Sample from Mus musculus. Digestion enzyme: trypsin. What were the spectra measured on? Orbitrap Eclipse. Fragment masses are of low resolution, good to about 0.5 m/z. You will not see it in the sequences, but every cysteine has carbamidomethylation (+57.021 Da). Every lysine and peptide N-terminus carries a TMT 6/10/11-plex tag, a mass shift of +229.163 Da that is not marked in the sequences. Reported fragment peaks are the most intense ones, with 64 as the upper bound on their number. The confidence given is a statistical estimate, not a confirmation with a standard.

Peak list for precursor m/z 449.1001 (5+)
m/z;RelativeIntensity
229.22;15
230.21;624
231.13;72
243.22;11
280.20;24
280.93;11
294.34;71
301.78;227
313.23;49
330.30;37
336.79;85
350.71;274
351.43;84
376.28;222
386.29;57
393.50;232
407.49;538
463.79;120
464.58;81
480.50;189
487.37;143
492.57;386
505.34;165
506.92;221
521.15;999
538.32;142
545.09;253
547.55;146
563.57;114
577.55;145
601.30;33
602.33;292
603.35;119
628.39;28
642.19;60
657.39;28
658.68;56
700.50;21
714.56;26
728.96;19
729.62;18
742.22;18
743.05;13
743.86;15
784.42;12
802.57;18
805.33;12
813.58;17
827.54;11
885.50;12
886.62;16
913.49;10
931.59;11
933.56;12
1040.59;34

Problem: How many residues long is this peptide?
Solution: A total of 12 residues.

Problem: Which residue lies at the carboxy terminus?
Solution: Lysine, K.

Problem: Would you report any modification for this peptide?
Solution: No, nothing to report.

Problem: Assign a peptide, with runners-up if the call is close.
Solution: KLILGGLEKPEK
Est. probability: 99%

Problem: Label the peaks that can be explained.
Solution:
| m/z | ion |
|---|---|
| 294.34 | b(1)++ |
| 301.78 | y(3)++ |
| 350.71 | b(2)++ |
| 376.28 | y(1) |
| 407.49 | b(3)++ |
| 463.79 | b(4)++ |
| 480.50 | y(4)++ |
| 487.37 | y(2)-H2O |
| 492.57 | b(5)++ |
| 505.34 | y(2) |
| 521.15 | b(6)++ |
| 545.09 | y(5)++ |
| 547.55 | b(9)+++ |
| 577.55 | b(7)++ |
| 601.30 | y(6)++ |
| 602.33 | y(3) |
| 603.35 | y(3) 13C |
| 642.19 | b(8)++ |
| 658.68 | y(8)++ |
| 700.50 | b(2) |
| 1040.59 | b(6) |

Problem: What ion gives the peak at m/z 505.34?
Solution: The peak at m/z 505.34 comes from y(2), that is, the last 2 residues (EK), charge 1+.

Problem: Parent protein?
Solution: Microsomal triglyceride transfer protein large subunit (Mttp, O08601), residues 455 to 466.

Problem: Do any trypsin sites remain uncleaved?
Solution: 1 skipped, after K1.